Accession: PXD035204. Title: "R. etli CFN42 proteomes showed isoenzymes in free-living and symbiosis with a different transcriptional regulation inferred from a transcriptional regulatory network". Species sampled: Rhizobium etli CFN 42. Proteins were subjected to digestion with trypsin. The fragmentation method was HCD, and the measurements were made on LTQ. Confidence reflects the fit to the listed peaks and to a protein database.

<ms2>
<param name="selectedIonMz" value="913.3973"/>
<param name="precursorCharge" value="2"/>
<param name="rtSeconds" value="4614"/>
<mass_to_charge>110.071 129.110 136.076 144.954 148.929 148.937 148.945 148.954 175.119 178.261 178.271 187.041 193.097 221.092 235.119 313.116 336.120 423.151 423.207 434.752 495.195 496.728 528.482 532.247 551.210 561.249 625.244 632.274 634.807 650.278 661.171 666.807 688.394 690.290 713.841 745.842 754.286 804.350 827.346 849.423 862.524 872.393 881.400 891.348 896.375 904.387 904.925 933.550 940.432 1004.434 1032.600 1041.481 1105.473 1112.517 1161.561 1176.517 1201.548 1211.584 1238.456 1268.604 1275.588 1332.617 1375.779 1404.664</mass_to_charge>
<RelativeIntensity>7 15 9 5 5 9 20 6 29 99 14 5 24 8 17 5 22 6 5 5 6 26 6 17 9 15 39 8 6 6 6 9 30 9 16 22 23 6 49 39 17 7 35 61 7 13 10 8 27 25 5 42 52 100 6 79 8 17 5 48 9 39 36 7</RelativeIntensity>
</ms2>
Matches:
1. GYDSAGVATIHEGMM(+15.99)DR: tentative
2. GYDSAGVATIHEGM(+15.99)MDR: doubtful
Too few site-determining ions to place the modification firmly.
Protein: Glutamine--fructose-6-phosphate aminotransferase [isomerizing] (glmS1, Q2K8G1); Position in protein: 28-44
Matched peaks (best match):
175.12 → y1
625.24 → y5
754.29 → y6
891.35 → y7
1004.43 → y8
1105.47 → y9
1176.52 → y10
1275.59 → y11
1332.62 → y12
666.81 → y12^2
745.84 → y14^2
221.09 → b2
336.12 → b3
423.15 → b4
551.21 → b6
650.28 → b7
1201.55 → b12
561.25 → y5-64
690.29 → y6-64
827.35 → y7-64
940.43 → y8-64
1041.48 → y9-64
1112.52 → y10-64
1211.58 → y11-64
1268.60 → y12-64
634.81 → y12-64^2
713.84 → y14-64^2
632.27 → b7-18
804.35 → b9-18
193.10 → a2
881.40 → parent-64^2
904.39 → parent-18^2
110.07 → imm(H)
136.08 → imm(Y)